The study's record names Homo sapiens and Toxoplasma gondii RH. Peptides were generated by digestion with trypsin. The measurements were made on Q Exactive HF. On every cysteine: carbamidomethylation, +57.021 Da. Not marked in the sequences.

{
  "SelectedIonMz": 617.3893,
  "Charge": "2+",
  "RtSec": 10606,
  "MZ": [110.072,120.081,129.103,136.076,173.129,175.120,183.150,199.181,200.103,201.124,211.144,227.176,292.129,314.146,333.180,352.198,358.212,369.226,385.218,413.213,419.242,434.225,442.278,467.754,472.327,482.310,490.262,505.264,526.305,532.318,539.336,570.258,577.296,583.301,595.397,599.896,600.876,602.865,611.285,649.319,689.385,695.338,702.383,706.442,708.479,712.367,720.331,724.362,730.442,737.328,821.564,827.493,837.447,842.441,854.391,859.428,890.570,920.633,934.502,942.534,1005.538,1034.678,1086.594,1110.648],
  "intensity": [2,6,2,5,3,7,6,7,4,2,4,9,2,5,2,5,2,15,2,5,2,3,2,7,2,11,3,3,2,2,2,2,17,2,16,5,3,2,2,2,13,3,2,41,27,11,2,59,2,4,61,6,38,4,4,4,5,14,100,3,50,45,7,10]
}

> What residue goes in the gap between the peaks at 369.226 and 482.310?
Measured gap 113.084 versus residue mass 113.084: a match to leucine or isoleucine (L/I).

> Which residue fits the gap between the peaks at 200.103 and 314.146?
The residue matching the gap of 114.043 is asparagine (N), residue mass 114.043.

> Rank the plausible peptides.
AQNVLLLLPPR
Confidence: 99%

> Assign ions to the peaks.
175.120 -> y1; 369.226 -> y3; 482.310 -> y4; 595.397 -> y5; 708.479 -> y6; 821.564 -> y7; 920.633 -> y8; 1034.678 -> y9; 200.103 -> b2; 314.146 -> b3; 413.213 -> b4; 526.305 -> b5; 352.198 -> y3-NH3; 385.218 -> a4